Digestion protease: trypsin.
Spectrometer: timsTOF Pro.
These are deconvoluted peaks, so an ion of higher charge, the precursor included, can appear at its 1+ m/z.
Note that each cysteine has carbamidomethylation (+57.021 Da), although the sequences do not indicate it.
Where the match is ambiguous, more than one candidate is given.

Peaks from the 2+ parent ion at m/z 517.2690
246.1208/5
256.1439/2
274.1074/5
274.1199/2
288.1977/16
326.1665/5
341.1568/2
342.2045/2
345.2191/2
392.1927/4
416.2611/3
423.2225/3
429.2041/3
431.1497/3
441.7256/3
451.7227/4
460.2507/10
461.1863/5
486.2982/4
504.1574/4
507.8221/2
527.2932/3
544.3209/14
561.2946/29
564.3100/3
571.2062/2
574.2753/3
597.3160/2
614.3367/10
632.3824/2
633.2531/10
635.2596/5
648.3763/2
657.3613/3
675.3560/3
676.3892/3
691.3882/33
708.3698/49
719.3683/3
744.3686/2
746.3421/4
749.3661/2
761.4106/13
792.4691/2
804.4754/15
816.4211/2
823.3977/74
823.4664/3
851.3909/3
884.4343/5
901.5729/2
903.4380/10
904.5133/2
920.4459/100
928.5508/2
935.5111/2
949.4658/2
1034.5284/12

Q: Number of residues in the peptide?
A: 9 residues.

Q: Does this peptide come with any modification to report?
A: No modification to report.

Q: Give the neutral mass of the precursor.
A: Using (m/z − 1.00728) × 2, the mass is 1032.523 Da.

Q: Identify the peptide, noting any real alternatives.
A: LPDFTGDLR
Chance of being right: 99%

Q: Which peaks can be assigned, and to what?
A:
- 288.1977: y2
- 326.1665: b3
- 451.7227: y8-H2O 2+
- 460.2507: y4
- 561.2946: y5
- 633.2531: int PDFTGD
- 708.3698: y6
- 746.3421: b7
- 823.3977: y7
- 903.4380: y8-NH3
- 920.4459: y8

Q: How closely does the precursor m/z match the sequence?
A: With a calculated m/z of 517.2693, the error comes to -0.5 ppm.

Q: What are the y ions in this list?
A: y2, y4, y5, y6, y7 and y8.

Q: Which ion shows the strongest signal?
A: It is y8 at m/z 920.4459: the last 8 residues (PDFTGDLR), charge 1+.

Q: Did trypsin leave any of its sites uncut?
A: Missed cleavages: none.